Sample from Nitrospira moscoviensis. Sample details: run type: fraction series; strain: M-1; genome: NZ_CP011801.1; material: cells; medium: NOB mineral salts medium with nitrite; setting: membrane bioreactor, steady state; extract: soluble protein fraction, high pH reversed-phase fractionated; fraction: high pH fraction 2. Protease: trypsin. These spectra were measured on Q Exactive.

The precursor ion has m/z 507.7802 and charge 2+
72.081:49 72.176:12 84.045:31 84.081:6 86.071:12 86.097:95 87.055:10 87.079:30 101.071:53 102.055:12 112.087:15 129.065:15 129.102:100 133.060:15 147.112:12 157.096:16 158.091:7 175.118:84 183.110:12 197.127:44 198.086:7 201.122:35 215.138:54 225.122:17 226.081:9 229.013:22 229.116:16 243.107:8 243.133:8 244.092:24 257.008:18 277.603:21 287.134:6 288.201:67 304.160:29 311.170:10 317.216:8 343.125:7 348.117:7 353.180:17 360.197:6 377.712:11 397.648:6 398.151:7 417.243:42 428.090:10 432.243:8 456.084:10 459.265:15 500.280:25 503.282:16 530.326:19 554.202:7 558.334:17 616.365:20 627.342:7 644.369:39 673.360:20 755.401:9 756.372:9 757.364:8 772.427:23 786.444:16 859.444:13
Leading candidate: EVLDVVQGR
Conf.: high, 95%
Competing matches: none
Precursor error: -4.6 ppm
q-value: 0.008
Species: Nitrospira moscoviensis
Observed mass: 1013.546 Da
Fragment annotation: 72.08 (immonium V), 84.05 (immonium E-H2O), 86.10 (immonium L/I), 101.07 (immonium Q), 102.06 (a1), 112.09 (immonium R-NH3), 158.09 (y1-NH3), 175.12 (y1), 201.12 (a2), 229.12 (b2), 360.20 (y3), 459.27 (y4), 558.33 (y5), 673.36 (y6), 786.44 (y7)
Looks chimeric with: ELQNIIER [z=2] - 243.13 (b2), 304.16 (y2), 417.24 (y3), 530.33 (y4), 644.37 (y5), 772.43 (y6)